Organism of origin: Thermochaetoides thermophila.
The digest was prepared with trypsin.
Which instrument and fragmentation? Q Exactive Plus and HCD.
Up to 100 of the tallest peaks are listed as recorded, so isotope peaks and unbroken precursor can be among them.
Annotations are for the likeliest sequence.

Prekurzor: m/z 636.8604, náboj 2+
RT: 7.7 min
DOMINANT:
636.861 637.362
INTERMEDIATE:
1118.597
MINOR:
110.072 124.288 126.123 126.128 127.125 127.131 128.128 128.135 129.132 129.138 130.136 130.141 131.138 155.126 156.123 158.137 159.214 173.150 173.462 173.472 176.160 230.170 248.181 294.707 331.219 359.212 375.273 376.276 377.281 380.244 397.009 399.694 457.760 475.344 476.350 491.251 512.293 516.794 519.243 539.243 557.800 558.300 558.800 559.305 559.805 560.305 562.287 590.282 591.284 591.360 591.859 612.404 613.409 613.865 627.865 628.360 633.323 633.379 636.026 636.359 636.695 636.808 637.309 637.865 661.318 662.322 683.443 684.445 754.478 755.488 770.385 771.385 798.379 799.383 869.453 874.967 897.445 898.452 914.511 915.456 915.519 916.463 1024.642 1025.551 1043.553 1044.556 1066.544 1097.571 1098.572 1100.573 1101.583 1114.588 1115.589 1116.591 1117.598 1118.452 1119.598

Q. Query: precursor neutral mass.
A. 1271.706 Da [(m/z − 1.00728) × 2].

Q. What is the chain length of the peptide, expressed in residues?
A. Residues: 7.

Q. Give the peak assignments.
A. [(376.276, "y1"), (475.344, "y2"), (612.404, "y3"), (683.443, "y4"), (754.478, "y5"), (914.511, "y6"), (457.760, "y6^2+"), (359.212, "b1"), (519.243, "b2"), (590.282, "b3"), (661.318, "b4"), (798.379, "b5"), (399.694, "b5^2+"), (897.445, "b6"), (331.219, "a1"), (491.251, "a2"), (562.287, "a3"), (633.323, "a4"), (770.385, "a5"), (869.453, "a6"), (636.861, "p^2+"), (110.072, "imm H"), (230.170, "tag ion"), (126.123, "tag reporter"), (126.128, "tag reporter"), (127.125, "tag reporter"), (127.131, "tag reporter"), (128.128, "tag reporter"), (128.135, "tag reporter"), (129.132, "tag reporter"), (129.138, "tag reporter"), (130.136, "tag reporter"), (130.141, "tag reporter"), (131.138, "tag reporter"), (377.281, "y1 isotope"), (476.350, "y2 isotope"), (591.284, "b3 isotope"), (613.409, "y3 isotope"), (637.362, "p^2+ isotope"), (637.865, "p^2+ 2nd isotope"), (662.322, "b4 isotope"), (684.445, "y4 isotope"), (755.488, "y5 isotope"), (771.385, "a5 isotope"), (799.383, "b5 isotope"), (898.452, "b6 isotope"), (915.519, "y6 isotope")]

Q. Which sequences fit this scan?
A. [+229.1629]-EC[+57.0215]AAHVK[+229.1629] 99%

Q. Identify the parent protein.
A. ABM domain-containing protein (CTHT_0020870, G0S3F9, Chaetomium thermophilum), residues 25 to 31.

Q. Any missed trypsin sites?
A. There are none.